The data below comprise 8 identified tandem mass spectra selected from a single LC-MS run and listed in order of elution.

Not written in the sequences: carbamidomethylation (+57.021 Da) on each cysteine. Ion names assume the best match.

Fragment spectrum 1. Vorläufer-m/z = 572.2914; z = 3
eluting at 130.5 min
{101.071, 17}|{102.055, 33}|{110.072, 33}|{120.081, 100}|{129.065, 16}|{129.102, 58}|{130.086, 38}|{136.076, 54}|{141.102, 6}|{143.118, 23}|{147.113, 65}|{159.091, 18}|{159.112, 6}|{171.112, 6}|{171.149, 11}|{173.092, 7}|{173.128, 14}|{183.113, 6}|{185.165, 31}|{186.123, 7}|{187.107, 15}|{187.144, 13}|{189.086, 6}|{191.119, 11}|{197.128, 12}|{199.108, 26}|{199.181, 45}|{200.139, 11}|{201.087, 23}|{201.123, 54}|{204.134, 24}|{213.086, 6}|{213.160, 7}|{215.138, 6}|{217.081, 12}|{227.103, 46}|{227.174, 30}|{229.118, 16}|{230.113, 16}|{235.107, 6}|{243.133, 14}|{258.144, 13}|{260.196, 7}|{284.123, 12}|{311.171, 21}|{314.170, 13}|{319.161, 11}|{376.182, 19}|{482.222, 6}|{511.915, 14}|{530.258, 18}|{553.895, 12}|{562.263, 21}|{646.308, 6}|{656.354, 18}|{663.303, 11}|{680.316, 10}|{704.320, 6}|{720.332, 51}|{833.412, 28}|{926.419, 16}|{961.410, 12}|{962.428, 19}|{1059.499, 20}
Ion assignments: imm Q 101.071, imm E 102.055, y1-H2O 129.102, y1-NH3 130.086, y1 147.113, imm W 159.091, y2-H2O 186.123, y2-NH3 187.107, a2 199.181, y2 204.134, b2 227.174, internal-LAE 314.170, y3 319.161, y4 376.182, y10^2 530.258, y5 562.263, b6 656.354, y6 663.303, y7 720.332, y8 833.412, y10 1059.499
Possible sequences:
* ILAETQPELGTWGDGK (confidence 99%)
Backbone bonds with an ion: 10 of 15 | Organism: Homo sapiens

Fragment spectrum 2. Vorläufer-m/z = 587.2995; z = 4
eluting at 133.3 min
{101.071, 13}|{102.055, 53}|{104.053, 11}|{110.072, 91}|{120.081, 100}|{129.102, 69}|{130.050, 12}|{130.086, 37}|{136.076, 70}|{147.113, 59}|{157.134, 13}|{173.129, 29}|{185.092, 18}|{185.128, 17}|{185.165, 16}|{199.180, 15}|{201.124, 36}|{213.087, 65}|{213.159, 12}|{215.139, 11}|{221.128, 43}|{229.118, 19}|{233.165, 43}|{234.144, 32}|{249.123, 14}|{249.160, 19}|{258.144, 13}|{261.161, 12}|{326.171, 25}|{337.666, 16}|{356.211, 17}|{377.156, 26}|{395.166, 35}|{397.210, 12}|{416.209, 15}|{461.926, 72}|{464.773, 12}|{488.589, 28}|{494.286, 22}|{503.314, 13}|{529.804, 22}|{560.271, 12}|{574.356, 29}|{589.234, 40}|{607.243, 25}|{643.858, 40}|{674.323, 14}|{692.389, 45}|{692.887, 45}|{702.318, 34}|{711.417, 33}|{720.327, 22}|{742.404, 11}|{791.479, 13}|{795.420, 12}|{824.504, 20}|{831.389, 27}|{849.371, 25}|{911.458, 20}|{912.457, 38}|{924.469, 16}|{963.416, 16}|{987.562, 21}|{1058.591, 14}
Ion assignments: imm Q 101.071, a1 102.055, imm H 110.072, y1-H2O 129.102, y1-NH3 130.086, imm Y 136.076, y1 147.113, internal-LA-CO 157.134, internal-PD-CO 185.092, internal-LA 185.128, internal-IV-CO 185.165, internal-DI-CO 201.124, internal-PD 213.087, internal-IV 213.159, y4-NH3^2 215.139, internal-DI 229.118, y2 234.144, internal-PDI 326.171, y7^2 356.211, b3-H2O 377.156, b3 395.166, internal-PDLA 397.210, y13^3 461.926, y9^2 494.286, y5 503.314, y10^2 529.804, internal-PDLAY 560.271, y6 574.356, b5-H2O 589.234, b5 607.243, y12^2 643.858, y13^2 692.389, y13^2+i 692.887, b6-H2O 702.318, y7 711.417, b6 720.327, y8 824.504, b7 849.371, b8 963.416, y9 987.562, y10 1058.591
Possible sequences:
* EQHPDIENPDLAYLHAGIVSK (confidence 99%)
Backbone bonds with an ion: 14 of 20 | Organism: Homo sapiens

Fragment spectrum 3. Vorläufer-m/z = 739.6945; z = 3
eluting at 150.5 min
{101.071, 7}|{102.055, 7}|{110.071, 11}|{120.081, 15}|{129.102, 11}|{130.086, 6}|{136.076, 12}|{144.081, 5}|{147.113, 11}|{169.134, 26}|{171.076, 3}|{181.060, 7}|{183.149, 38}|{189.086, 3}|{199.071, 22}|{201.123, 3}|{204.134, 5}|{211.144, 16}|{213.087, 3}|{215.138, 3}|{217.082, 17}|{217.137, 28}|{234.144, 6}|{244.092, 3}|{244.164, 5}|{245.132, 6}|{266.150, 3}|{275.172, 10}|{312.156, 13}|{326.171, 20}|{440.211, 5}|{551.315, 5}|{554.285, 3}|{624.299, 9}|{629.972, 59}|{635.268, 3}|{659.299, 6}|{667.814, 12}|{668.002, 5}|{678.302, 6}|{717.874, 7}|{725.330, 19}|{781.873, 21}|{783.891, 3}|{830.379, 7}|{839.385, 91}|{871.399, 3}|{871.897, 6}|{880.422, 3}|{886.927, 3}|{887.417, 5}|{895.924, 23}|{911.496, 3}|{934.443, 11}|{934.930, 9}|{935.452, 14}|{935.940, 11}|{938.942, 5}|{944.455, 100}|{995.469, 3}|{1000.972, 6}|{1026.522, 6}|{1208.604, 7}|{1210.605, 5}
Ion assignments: imm Q 101.071, a1 102.055, imm H 110.071, imm F 120.081, y1-H2O 129.102, y1-NH3 130.086, y1 147.113, internal-LP-CO 183.149, a2 189.086, b2-H2O 199.071, internal-SL 201.123, internal-LP 211.144, b2 217.082, y2 234.144, internal-DQ 244.092, b3-H2O 312.156, internal-PID 326.171, internal-PIDID 554.285, y16^3 629.972, y11-NH3^2 659.299, y11^2 667.814, y5 678.302, y12^2 725.330, y13^2 781.873, y14-H2O^2 830.379, y14^2 839.385, y15-H2O^2 886.927, y15-NH3^2 887.417, y15^2 895.924, y16-H2O^2 935.452, y16-NH3^2 935.940, y16^2 944.455
Possible sequences:
* ESLPIDIDQLSGRDFCHSK (confidence 99%)
Backbone bonds with an ion: 10 of 18 | Organism: Homo sapiens

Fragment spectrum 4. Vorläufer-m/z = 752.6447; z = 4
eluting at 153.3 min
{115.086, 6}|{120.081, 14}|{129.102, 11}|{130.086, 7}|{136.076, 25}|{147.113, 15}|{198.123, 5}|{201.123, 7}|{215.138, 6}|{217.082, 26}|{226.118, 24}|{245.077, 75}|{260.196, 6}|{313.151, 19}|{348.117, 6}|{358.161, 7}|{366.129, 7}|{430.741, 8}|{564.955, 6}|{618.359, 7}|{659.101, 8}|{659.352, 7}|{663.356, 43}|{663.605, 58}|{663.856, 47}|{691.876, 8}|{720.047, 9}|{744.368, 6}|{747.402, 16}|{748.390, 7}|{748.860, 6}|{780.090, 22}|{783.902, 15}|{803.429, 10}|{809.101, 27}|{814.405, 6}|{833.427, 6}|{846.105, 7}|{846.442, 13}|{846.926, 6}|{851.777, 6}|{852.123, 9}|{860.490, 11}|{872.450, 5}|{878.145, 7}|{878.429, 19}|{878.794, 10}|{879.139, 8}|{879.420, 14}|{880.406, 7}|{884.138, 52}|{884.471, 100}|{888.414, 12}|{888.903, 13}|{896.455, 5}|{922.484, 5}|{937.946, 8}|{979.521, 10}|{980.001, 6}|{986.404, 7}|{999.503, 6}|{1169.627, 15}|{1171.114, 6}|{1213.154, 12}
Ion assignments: imm F 120.081, y1-H2O 129.102, y1-NH3 130.086, y1 147.113, a2 217.082, b2 245.077, y2 260.196, internal-PQS 313.151, b3 358.161, y7^2 430.741, y5 618.359, y24^4 663.356, y24^4+i 663.605, y24^4+2i 663.856, y6 747.402, prec-NH3^4 748.390, y21^3 780.090, y22^3 809.101, y23^3 851.777, y7 860.490, y24^3 884.138, y24^3+i 884.471, y17^2 979.521, y21^2 1169.627, y22^2 1213.154
Possible sequences:
* DELPQSPGLIHGREVGEFSVLESDRLK (confidence 90%)
Backbone bonds with an ion: 11 of 26 | Organism: Homo sapiens

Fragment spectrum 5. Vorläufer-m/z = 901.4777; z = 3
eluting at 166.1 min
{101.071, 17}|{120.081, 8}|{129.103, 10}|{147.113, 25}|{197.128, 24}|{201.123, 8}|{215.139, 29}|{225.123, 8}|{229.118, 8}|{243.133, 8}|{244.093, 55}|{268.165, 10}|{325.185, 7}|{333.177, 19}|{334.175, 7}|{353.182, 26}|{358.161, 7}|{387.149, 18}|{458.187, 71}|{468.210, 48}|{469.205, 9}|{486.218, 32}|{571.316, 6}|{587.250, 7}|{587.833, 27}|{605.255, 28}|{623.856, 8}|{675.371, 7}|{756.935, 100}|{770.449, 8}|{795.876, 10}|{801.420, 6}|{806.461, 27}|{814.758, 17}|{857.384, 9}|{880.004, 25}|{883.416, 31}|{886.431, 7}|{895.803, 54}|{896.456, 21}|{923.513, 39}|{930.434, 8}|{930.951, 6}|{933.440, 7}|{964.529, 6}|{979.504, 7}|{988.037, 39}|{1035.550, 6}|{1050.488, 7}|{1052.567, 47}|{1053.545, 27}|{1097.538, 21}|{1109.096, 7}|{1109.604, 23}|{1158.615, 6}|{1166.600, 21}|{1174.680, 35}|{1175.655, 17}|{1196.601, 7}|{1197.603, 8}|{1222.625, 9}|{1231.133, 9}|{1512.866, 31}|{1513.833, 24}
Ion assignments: imm Q 101.071, imm F 120.081, y1-H2O 129.103, y1 147.113, internal-VP 197.128, internal-DL-CO 201.123, a2 215.139, b2-H2O 225.123, internal-DL 229.118, b2 243.133, internal-QD 244.093, internal-PVA 268.165, internal-SFV 334.175, b3-H2O 353.182, internal-DLE 358.161, b4-H2O 468.210, b4 486.218, y10^2 587.833, y14^2 756.935, y6 770.449, y15^2 806.461, b7 857.384, y16^2 880.004, prec-NH3^3 895.803, y17^2 923.513, y8 964.529, y18^2 988.037, y19^2 1052.567, y20^2 1109.096, y21^2 1166.600, y10 1174.680, y14 1512.866
Possible sequences:
* EIQDLEESFVPVAAPLGHPRELQK (confidence 99%)
Backbone bonds with an ion: 13 of 23 | Organism: Homo sapiens

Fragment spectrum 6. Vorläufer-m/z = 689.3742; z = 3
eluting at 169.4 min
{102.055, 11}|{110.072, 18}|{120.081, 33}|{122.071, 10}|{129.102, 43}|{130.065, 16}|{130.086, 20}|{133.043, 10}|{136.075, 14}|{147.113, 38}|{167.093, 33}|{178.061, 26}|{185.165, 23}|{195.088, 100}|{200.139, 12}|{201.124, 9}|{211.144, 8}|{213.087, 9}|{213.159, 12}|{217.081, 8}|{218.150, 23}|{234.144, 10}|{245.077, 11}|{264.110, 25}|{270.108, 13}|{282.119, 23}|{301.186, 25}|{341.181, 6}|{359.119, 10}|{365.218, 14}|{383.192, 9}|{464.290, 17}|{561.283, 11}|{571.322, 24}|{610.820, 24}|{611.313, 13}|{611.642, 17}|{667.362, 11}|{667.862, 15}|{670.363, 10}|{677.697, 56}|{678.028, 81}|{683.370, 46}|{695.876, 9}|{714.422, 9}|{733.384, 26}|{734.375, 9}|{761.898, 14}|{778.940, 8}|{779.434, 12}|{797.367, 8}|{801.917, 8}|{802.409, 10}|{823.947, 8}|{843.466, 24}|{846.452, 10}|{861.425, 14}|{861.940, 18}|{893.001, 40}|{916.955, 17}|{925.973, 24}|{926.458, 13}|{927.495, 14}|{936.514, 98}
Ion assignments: imm E 102.055, imm H 110.072, imm F 120.081, y1-H2O 129.102, y1-NH3 130.086, y1 147.113, a2 167.093, internal-VI-CO 185.165, b2 195.088, y2-H2O 200.139, y2-NH3 201.124, internal-PD 213.087, internal-VI 213.159, y2 218.150, b3-H2O 264.110, internal-GPD 270.108, b3 282.119, y3 365.218, internal-IGPD 383.192, y4 464.290, b11^2 561.283, b12^2 610.820, b13^2 667.362, b13^2+i 667.862, y19^3 670.363, prec-H2O^3 683.370, b14^2 695.876, y14^2 714.422, y7 733.384, y15^2 778.940, b16^2 801.917, y16^2 843.466, y17^2 893.001, y18-H2O^2 927.495, y18^2 936.514
Possible sequences:
* GHSVEEALRAAVIGPDVFAK (confidence 99%)
Backbone bonds with an ion: 14 of 19 | Organism: Homo sapiens

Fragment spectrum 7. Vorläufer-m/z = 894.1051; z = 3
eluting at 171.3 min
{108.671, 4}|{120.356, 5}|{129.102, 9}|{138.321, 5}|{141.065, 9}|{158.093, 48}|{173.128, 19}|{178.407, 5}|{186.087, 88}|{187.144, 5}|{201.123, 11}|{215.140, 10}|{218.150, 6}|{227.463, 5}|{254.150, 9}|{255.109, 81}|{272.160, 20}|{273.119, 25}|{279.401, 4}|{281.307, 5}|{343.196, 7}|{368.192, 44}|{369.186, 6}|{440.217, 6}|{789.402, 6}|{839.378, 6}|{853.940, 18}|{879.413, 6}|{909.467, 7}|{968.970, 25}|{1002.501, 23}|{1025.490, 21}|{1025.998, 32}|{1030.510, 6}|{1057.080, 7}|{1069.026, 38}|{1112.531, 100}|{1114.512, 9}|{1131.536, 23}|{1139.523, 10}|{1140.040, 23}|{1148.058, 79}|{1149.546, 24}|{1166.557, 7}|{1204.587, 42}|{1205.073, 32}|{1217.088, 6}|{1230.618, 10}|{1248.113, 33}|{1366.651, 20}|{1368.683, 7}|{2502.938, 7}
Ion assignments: y1-H2O 129.102, a2 158.093, b2 186.087, y2-NH3 201.123, y2 218.150, internal-ASL-H2O 254.150, b3-H2O 255.109, internal-ASL 272.160, b3 273.119, internal-ASLA 343.196, b4-H2O 368.192, b5-NH3 440.217, y14^2 853.940, y17^2 1025.490, y17^2+i 1025.998, y18^2 1069.026, y19^2 1112.531, y20-NH3^2 1139.523, y20^2 1148.058, b21^2 1166.557, y21^2 1204.587, y22^2 1248.113
Possible sequences:
* NASLASSNNDLQVAEEQYQRLMAK (confidence 90%)
Backbone bonds with an ion: 9 of 23 | Organism: Homo sapiens

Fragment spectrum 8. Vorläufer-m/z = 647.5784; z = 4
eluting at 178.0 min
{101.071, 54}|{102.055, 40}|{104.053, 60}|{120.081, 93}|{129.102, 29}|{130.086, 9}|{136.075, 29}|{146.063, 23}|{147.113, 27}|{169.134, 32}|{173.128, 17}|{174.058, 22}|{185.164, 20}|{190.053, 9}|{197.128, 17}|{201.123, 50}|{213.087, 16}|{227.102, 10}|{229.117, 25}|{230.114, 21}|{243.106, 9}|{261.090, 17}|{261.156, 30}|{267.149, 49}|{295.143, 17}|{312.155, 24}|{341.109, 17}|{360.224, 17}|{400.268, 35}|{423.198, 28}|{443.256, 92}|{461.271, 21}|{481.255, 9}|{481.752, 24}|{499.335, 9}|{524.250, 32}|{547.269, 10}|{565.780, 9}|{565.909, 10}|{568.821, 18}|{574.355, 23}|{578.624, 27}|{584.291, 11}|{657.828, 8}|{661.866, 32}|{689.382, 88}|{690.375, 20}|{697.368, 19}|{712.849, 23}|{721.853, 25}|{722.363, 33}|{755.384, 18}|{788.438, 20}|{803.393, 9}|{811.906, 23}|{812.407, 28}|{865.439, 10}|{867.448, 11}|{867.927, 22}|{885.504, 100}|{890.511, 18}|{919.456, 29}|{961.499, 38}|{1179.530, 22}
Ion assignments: imm Q 101.071, imm E 102.055, imm M 104.053, imm F 120.081, y1-H2O 129.102, y1-NH3 130.086, y1 147.113, internal-PV-CO 169.134, internal-LS-CO 173.128, internal-PV 197.128, internal-LS 201.123, internal-PE 227.102, internal-DL 229.117, internal-QT 230.114, internal-ME 261.090, y2 261.156, a2 267.149, b2 295.143, internal-PVD 312.155, y3 360.224, b3 423.198, y8^2 443.256, y4 461.271, b4 524.250, y5 574.355, b12^2 657.828, y6 689.382, b13-H2O^2 712.849, b13^2 721.853, y20^3 722.363, y7 788.438, y8 885.504
Possible sequences:
* FFQTPEGLSHGIQMEPVDLTVNK (confidence 99%)
Backbone bonds with an ion: 13 of 22 | Organism: Homo sapiens

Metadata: Species: Homo sapiens. Conditions of this sample: material: colorectal tissue, microdissected cells (FFPE); clinical group: adenoma. Enzyme: trypsin. The fragmentation method was HCD.